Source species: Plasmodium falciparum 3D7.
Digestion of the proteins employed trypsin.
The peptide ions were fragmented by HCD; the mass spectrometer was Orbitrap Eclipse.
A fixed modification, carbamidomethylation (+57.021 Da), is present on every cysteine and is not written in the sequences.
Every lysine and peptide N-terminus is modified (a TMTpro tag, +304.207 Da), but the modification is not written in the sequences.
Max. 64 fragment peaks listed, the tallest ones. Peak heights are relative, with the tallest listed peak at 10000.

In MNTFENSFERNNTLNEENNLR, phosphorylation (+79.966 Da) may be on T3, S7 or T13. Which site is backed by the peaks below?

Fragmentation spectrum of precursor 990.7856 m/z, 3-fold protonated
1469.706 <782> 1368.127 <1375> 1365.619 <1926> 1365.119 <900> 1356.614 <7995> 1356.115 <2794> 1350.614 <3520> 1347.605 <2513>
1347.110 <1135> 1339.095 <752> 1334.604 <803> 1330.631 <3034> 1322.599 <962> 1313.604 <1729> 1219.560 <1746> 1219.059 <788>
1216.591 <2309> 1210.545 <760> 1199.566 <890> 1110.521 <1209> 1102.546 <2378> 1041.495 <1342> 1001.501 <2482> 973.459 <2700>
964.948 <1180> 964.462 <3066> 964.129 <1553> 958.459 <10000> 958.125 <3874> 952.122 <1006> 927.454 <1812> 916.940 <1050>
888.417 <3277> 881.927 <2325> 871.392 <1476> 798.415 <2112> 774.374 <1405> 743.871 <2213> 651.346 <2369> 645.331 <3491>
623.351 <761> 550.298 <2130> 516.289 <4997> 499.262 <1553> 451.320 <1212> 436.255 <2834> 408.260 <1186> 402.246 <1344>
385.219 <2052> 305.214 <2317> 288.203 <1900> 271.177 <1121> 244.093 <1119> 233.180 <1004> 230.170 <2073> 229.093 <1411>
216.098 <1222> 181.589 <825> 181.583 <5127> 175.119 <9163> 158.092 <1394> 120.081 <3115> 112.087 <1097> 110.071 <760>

So it is S7: MNTFENS(ph)FERNNTLNEENNLR. Ion(s) b3 at 651.346, b4 at 798.415 and b5 at 927.454: match for S7, no match for T3. S7, not T13, is consistent with y14^2 at 881.927, y9 at 1102.546 and y11 at 1330.631.

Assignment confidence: high, 99%
Matched peaks:
mz,ion
175.119,y1 +R
288.203,y2 +L
402.246,y3 +N
516.289,y4 +N
645.331,y5 +E
774.374,y6 +E
888.417,y7 +N
1001.501,y8 +L
1102.546,y9 +T
1216.591,y10 +N
1330.631,y11 +N
743.871,y12^2 +R
881.927,y14^2 +FE
436.255,b1 +M
550.298,b2 +N
651.346,b3 +T
798.415,b4 +F
927.454,b5 +E
1041.495,b6 +N
158.092,y1-NH3
271.177,y2-NH3
385.219,y3-NH3
499.262,y4-NH3
871.392,y7-NH3
1199.566,y10-NH3
1313.604,y11-NH3
1469.706,y12-NH3
973.459,y16-H3PO4^2
1219.059,y20-H3PO4^2
1110.521,b7-H3PO4
408.260,a1
623.351,a3
958.125,precursor-H3PO4^3
216.098,internal-NT
229.093,internal-NN
244.093,internal-EN
112.087,imm. R-NH3
120.081,imm. F
305.214,intact tag
958.459,precursor-H3PO4^3 isotope
1219.560,y20-H3PO4^2 isotope